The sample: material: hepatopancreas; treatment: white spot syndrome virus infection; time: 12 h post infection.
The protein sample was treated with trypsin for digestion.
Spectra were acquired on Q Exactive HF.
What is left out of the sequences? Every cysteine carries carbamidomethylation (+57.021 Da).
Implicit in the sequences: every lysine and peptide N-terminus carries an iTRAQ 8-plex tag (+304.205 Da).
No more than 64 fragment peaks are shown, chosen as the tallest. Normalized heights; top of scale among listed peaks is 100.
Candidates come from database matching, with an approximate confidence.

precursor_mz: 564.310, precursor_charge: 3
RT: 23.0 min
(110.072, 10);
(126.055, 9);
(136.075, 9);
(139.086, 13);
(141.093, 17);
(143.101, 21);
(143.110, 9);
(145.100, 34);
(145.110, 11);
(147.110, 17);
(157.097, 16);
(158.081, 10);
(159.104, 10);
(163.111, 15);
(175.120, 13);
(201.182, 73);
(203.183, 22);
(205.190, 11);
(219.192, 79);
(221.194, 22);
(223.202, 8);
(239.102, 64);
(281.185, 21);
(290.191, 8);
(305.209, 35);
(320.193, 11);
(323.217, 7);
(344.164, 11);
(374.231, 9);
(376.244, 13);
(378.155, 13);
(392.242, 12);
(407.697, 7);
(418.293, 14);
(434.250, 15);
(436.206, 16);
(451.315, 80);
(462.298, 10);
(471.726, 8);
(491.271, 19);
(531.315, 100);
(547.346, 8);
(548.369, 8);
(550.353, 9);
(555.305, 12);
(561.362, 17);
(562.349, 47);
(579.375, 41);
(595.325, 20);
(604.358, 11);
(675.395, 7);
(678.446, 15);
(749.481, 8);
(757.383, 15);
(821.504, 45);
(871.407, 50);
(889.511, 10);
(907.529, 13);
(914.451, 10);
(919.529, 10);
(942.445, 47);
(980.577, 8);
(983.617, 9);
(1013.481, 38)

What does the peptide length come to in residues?
Residue count: 11.

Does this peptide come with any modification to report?
No, none.

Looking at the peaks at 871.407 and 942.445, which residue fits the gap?
Observed difference: 71.038. Matching residue: alanine (A). Residue mass: 71.037.

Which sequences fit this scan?
SYSDGGAAVQK (confident, 99%)

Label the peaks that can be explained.
451.315: y1+
871.407: b6+
562.349: y2-NH3+
942.445: b7+
579.375: y2+
1013.481: b8+
305.209: cleaved tag
561.362: y2-H2O+
678.446: y3+
392.242: b1+
555.305: b2+
914.451: a7+
136.075: imm(Y)
290.191: y2++
749.481: y4+

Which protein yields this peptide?
Hemocyanin (A0A1Y0DT76), residues 59 to 69; the same sequence is also encoded elsewhere (other genes: 4).